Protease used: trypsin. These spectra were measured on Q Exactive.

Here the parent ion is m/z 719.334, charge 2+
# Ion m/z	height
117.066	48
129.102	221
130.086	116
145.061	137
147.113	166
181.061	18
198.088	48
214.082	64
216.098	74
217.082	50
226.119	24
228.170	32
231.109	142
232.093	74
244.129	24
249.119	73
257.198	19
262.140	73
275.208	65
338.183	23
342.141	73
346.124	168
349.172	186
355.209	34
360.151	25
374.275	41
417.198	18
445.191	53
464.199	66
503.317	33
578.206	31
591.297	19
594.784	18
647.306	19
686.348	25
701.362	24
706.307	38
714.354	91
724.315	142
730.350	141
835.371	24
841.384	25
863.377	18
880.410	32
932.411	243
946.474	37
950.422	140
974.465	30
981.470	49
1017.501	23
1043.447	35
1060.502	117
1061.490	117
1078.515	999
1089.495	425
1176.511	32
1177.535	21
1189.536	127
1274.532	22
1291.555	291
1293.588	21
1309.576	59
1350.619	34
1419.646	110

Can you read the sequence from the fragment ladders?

The precursor at m/z 719.334, charge 2+, has a neutral mass of 1436.653 Da.

Take water plus a proton (19.018) as the start and read the y series from the C-terminus:
y1 147.113: +128.095 = K
y2 262.140: +115.027 = D
y3 349.172: +87.032 = S
y4 464.199: +115.027 = D
y6 724.315: +260.116 = a gap, perhaps L/I + M(+15.99), or P + Y
y7 880.410: +156.095 = R
y8 981.470: +101.060 = T
y9 1078.515: +97.045 = P
y? 1350.619: +272.104 = a gap that this step does not resolve
Final y -> MH+: 87.04 = S

Series: b; read from: N-terminus; start: a proton (1.007):
b2 145.061: +144.054 = a gap, perhaps G + S
b3 232.093: +87.032 = S
b4 360.151: +128.058 = Q
b? 714.354: +354.203 = a gap that this step does not resolve
b? 974.465: +260.111 = a gap, perhaps L/I + M(+15.99), or P + Y
b? 1089.495: +115.030 = D
b? 1291.555: +202.060 = a gap, perhaps A + M, or D + S
MH+ minus water minus the last b ion: 128.10 = K

From b 145.061, y 1350.619 and the neutral mass: 57.01 = G

Reading, N- to C-terminus: SGSQPTR<260.111>DSDK (unresolved stretches are given as masses).

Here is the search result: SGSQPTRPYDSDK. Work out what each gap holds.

- PY: calculated 260.116, observed 260.111
Calculated mass 1436.653 Da; observed 1436.653 Da.

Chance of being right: 0.99
Annotation: a2 117.066, y1-H2O 129.102, y1-NH3 130.086, b2 145.061, y1 147.113, SQ-H2O internal 198.088, b3-H2O 214.082, SQ internal 216.098, QP internal 226.119, b3 232.093, y2-H2O 244.129, y2 262.140, b4-H2O 342.141, y3 349.172, PTR internal 355.209, b4 360.151, y4 464.199, PYDSD internal 578.206, y10-H2O 2+ 594.784, y11 2+ 647.306, y6-H2O 706.307, b7 714.354, y6 724.315, PTRPYD internal 730.350, y7 880.410, a9 946.474, b9 974.465, y8 981.470, y9-H2O 1060.502, y9-NH3 1061.490, y9 1078.515, b10 1089.495, y10-NH3 1189.536, b12-NH3 1274.532, b12 1291.555, y12 1350.619